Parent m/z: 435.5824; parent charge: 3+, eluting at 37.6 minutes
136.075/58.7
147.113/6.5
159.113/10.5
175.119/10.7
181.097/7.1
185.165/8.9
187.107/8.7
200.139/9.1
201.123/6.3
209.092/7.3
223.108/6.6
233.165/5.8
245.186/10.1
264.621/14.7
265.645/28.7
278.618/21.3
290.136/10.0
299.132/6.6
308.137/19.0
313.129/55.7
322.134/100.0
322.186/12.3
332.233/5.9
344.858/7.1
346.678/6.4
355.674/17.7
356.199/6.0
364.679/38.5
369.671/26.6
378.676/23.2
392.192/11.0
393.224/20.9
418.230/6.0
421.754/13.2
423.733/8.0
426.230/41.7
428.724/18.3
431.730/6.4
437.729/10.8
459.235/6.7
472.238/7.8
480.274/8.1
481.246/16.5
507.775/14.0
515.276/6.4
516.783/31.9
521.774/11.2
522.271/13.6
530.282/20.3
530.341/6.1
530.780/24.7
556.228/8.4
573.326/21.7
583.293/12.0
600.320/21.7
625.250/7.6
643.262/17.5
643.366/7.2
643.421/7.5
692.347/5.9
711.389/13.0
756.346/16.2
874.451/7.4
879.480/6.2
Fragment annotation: Imm-Y (136.075), y2+ (245.186), y8+++ (322.186), b6++ (356.199), b7-H2O++ (428.724), b7++ (437.729), b8-H2O++ (472.238), b8++ (481.246), b9-H2O++ (521.774), b9-NH3++ (522.271), b9++ (530.780), b5+ (583.293), b6+ (711.389), b7+ (874.451)
Peptide call: SPRQNKYSVLL
Confidence: 0.99
PTMs: none | Matched intensity: 22% | Bond coverage: 6 of 10 | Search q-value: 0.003

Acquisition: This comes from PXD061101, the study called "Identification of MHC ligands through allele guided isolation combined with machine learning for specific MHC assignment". The sample derives from Homo sapiens. Take into account that no protease digestion was applied to these peptides. Fragmentation: HCD; instrument: Q Exactive.